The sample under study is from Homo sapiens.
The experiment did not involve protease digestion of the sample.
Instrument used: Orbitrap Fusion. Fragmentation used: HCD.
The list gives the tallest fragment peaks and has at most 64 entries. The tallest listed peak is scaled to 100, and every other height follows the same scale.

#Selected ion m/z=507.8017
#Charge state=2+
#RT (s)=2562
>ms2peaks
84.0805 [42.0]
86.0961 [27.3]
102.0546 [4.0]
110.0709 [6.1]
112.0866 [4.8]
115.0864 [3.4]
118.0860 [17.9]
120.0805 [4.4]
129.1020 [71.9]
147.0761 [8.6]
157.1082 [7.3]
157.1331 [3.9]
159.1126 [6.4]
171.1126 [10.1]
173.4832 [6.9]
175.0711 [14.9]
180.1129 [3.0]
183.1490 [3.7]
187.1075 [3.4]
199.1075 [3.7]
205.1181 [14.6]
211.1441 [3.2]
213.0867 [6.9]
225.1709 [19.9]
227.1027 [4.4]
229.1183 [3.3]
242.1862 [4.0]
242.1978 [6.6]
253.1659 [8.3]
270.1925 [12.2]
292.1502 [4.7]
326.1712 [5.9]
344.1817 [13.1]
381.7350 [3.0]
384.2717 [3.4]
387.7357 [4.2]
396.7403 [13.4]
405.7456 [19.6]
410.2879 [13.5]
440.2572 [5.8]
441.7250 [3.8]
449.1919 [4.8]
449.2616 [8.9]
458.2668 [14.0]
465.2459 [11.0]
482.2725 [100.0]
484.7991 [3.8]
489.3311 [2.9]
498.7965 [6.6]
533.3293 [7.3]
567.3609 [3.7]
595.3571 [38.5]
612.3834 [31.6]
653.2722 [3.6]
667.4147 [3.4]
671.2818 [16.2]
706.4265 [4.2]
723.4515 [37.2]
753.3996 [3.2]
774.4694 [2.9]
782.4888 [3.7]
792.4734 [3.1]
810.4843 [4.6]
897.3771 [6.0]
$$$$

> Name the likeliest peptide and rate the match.
1. RLPDLKSSV 99%

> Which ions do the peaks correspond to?
immonium K-NH3 = 84.0805 | immonium L/I = 86.0961 | immonium R-NH3 = 112.0866 | y1 = 118.0860 | int. SS-CO = 147.0761 | int. SS = 175.0711 | int. LP-CO = 183.1490 | y2-H2O = 187.1075 | y2 = 205.1181 | int. LP = 211.1441 | int. PD = 213.0867 | int. DL = 229.1183 | int. LK = 242.1862 | a2 = 242.1978 | b2-NH3 = 253.1659 | b2 = 270.1925 | y3 = 292.1502 | int. LPD = 326.1712 | b7-H2O(2+) = 396.7403 | b7(2+) = 405.7456 | b8-H2O(2+) = 440.2572 | b8(2+) = 449.2616 | b4-NH3 = 465.2459 | b4 = 482.2725 | parent-H2O(2+) = 498.7965 | y5 = 533.3293 | a5 = 567.3609 | b5 = 595.3571 | b6-NH3 = 706.4265 | b6 = 723.4515 | a7 = 782.4888 | b7-H2O = 792.4734 | b7 = 810.4843

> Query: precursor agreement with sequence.
We calculate m/z 507.8007, so the error is +1.9 ppm.